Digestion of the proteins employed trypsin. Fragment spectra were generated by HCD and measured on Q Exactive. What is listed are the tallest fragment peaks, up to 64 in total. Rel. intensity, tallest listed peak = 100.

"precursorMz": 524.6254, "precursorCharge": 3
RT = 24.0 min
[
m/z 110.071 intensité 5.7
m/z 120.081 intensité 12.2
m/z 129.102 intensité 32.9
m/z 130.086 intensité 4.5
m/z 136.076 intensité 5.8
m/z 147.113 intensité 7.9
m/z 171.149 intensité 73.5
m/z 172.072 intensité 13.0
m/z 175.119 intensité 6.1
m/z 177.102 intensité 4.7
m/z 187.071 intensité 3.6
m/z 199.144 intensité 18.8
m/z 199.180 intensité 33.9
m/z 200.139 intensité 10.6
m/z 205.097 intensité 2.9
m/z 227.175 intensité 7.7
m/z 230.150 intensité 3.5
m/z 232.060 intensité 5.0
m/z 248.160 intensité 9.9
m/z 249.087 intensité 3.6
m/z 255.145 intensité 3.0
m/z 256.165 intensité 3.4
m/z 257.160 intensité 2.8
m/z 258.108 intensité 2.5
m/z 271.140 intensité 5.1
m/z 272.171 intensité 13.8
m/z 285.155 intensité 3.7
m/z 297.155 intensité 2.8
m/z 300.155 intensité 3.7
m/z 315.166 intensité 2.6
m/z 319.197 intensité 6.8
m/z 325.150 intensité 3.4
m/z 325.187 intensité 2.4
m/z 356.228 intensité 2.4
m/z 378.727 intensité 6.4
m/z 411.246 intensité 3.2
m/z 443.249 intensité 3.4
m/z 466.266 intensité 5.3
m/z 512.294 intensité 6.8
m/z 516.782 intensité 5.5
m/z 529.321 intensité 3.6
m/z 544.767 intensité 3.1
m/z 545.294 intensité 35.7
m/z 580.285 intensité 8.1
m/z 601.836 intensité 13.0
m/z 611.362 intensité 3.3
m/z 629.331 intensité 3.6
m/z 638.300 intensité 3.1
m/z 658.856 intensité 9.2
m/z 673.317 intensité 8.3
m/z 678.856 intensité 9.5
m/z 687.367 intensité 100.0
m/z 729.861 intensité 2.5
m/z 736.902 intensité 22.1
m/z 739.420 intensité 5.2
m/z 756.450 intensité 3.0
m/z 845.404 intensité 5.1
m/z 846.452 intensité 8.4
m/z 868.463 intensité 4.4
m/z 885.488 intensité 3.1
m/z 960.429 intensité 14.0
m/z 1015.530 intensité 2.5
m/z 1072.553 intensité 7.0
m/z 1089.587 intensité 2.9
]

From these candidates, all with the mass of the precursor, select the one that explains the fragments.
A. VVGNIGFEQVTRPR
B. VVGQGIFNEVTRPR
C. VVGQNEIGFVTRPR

It's A: VVGNIGFEQVTRPR. How many b and y ions does each candidate match? 16 for A, 8 for B and 8 for C.

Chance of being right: 0.99
Labelled peaks:
687.367  y12 2+
171.149  a2
545.294  y9 2+
736.902  y13 2+
199.144  b2
272.171  y2
172.072  int GN
601.836  y10 2+
120.081  F immonium
678.856  y12-NH3 2+
658.856  y11 2+
1072.553  y9-NH3
512.294  y4-NH3
378.727  y6 2+
175.119  y1
516.782  y8 2+
466.266  b5-NH3
739.420  y6-NH3
271.140  int VGN
177.102  int GF-CO
868.463  y7-NH3
285.155  int GNI
529.321  y4
256.165  b3
443.249  y7 2+
611.362  y5-NH3
411.246  y3-NH3
885.488  y7
756.450  y6
255.145  y2-NH3
205.097  int GF
1089.587  y9
258.108  int EQ
1015.530  y8-NH3
Likely also present: LLADAKDSEYFATK [z=3] - y1 147.113, b2 227.175, y2 248.160, y3 319.197, y5 629.331, y7 845.404, y8 960.429